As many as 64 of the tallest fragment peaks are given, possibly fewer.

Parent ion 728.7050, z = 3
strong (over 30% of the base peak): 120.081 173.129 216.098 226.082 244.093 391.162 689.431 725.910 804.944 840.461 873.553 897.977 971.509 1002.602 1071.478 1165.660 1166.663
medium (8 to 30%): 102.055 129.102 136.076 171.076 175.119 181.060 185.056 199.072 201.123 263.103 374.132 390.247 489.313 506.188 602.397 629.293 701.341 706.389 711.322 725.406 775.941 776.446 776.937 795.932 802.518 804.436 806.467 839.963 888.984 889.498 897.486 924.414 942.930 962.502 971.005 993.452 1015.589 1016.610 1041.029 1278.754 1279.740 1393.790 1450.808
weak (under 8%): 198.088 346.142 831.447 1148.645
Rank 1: NEFDAGTGNIYEAISIVSKR - 0.99
Modified residues: none
Error: +3.3 ppm
Matched intensity: 61%
Bonds covered: 16 of 19
From protein: RNA polymerase Rpb6 (Celly_3292, F0RF92)
Location: 21-40
Organism: Cellulophaga lytica
Order not fixed by the main ion series: N1-E2, G8-N9, S18-K19
Identified fragments: 102.055 Imm-E | 120.081 Imm-F | 136.076 Imm-Y | 173.129 int IS-28 | 175.119 y(1) | 201.123 int IS | 216.098 a(2) | 226.082 b(2)-18 | 244.093 b(2) | 263.103 int FD | 374.132 b(3)-17 | 390.247 y(3) | 391.162 b(3) | 489.313 y(4) | 506.188 b(4) | 602.397 y(5) | 689.431 y(6) | 725.406 y(13)(2+) | 775.941 y(14)(2+) | 795.932 y(15)-17(2+) | 802.518 y(7) | 804.436 y(15)(2+) | 831.447 y(16)-17(2+) | 839.963 y(16)(2+) | 873.553 y(8) | 897.486 y(17)(2+) | 962.502 y(18)-17(2+) | 971.005 y(18)(2+) | 1002.602 y(9) | 1148.645 y(10)-17 | 1165.660 y(10) | 1166.663 y(10)+i | 1278.754 y(11)

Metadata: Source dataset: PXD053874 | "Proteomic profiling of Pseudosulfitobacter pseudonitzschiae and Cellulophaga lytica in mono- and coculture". Species in the dataset: Cellulophaga lytica and Pseudosulfitobacter pseudonitzschiae. Sample conditions: material: cells from agar colonies; medium: RMAR agar (1.2% agar). Proteins were cut into peptides with trypsin. Instrument: Orbitrap Exploris 480, HCD.